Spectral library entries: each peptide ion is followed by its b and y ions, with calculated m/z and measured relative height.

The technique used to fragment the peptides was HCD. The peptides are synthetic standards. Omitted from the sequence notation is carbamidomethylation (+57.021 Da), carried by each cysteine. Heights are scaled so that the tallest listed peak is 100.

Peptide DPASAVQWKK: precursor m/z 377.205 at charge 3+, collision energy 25
147.113 22 y1
213.087 25 b2
231.147 1 y3^2
275.208 11 y2
284.124 12 b3
295.176 6 y4^2
344.711 36 y5^2
371.156 4 b4
380.229 33 y6^2
423.745 68 y7^2
442.193 10 b5
459.264 100 y8^2
461.287 36 y3
507.790 22 y9^2
541.262 6 b6
589.346 40 y4
688.414 21 y5
759.451 19 y6
846.483 10 y7
917.520 3 y8

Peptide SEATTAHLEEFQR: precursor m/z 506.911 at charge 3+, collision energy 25
175.119 2 y1
217.082 27 b2
288.119 2 b3
303.178 1 y2
389.167 1 b4
450.246 2 y3
479.741 6 y7^2
515.259 6 y8^2
565.783 9 y9^2
579.289 3 y4
616.307 23 y10^2
651.826 100 y11^2
708.331 5 y5
821.415 4 y6
958.474 2 y7

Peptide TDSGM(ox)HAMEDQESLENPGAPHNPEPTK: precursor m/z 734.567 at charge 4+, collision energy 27
147.113 8 y1
217.082 37 b2
304.114 3 b3
345.213 25 y3
411.709 3 y7^2
424.157 3 b8^2
460.235 21 y8^2
488.679 8 b9^2
495.754 3 y9^2
524.265 6 y10^2
529.930 2 y15^3
546.192 19 b10^2
571.309 21 y5
572.791 100 y11^2
610.221 29 b11^2
615.631 5 y17^3
629.812 52 y12^2
645.230 4 b6
653.973 4 y18^3
674.743 33 b12^2
694.334 60 y13^2
696.987 3 y19^3
716.267 8 b7
718.259 19 b13^2
750.876 44 y14^2
774.801 3 b14^2
794.392 93 y15^2
822.410 5 y7
839.322 3 b15^2
847.307 14 b8
858.913 42 y16^2
896.343 2 b16^2
919.463 60 y8
922.942 6 y17^2
945.405 3 y26^3
976.350 18 b9
980.456 14 y18^2
990.500 6 y9
1044.977 4 y19^2
1047.522 8 y10
1091.377 18 b10
1144.575 26 y11
1219.435 9 b11
1258.617 5 y12
1348.478 6 b12

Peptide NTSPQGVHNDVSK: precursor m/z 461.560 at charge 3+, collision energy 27
147.113 4 y1
216.098 22 b2
234.145 7 y2
303.130 1 b3
333.213 6 y3
350.175 5 y6^2
399.709 1 y7^2
411.199 1 b8^2
428.220 12 y8^2
448.240 1 y4
468.220 1 b9^2
492.249 6 y9^2
540.775 100 y10^2
562.283 6 y5
584.291 64 y11^2
618.784 1 b12^2
634.815 7 y12^2
699.342 10 y6
798.410 1 y7
855.432 12 y8
935.433 1 b9
983.490 2 y9
1080.543 1 y10

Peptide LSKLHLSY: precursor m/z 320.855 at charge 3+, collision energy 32
182.081 100 y1
201.123 28 b2
269.113 38 y2
290.184 12 b5^2
329.218 16 b3
346.726 5 b6^2
442.302 17 b4
519.256 7 y4
579.361 84 b5
632.340 5 y5